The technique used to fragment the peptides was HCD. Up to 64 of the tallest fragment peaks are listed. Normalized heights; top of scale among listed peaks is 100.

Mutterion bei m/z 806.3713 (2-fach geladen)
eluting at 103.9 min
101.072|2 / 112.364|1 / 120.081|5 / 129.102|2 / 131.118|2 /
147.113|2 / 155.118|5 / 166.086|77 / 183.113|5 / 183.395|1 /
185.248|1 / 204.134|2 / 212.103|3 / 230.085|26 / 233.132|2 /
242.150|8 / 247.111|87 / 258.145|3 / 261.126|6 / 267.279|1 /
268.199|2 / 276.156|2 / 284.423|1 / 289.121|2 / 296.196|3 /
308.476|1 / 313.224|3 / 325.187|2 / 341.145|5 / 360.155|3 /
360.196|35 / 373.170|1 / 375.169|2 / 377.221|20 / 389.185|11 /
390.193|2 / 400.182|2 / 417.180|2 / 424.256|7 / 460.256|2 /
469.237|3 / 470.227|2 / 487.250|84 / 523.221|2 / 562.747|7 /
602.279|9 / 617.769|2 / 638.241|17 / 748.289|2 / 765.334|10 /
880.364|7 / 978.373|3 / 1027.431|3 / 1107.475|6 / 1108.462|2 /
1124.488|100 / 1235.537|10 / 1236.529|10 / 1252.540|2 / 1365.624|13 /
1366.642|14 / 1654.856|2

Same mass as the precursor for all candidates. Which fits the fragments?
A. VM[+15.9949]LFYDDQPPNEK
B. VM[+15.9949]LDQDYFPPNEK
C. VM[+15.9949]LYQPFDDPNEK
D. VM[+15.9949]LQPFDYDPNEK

Candidate D. b and y ions matched: 8 for A, 8 for B, 9 for C and 14 for D.

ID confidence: 99%
Identified fragments:
immonium Q 101.072
immonium F 120.081
y1-H2O+ 129.102
y1+ 147.113
b2-CH4SO+ 183.113
internal PN 212.103
internal M[+15.9949]L-CO 233.132
internal LQ 242.150
b2+ 247.111
y2-H2O+ 258.145
internal M[+15.9949]L 261.126
y2+ 276.156
b3-CH4SO+ 296.196
internal PNE 341.145
internal PFD 360.155
b3+ 360.196
y3-NH3+ 373.170
internal M[+15.9949]LQ 389.185
y3+ 390.193
b4-CH4SO+ 424.256
y4-H2O+ 469.237
y4-NH3+ 470.227
y4+ 487.250
internal PFDY 523.221
y9++ 562.747
y5+ 602.279
y10-H2O++ 617.769
internal PFDYD 638.241
y6+ 765.334
y7+ 880.364
y8+ 1027.431
b9-H2O+ 1107.475
b9-NH3+ 1108.462
y9+ 1124.488
y10-NH3+ 1235.537
y10+ 1252.540
y11+ 1365.624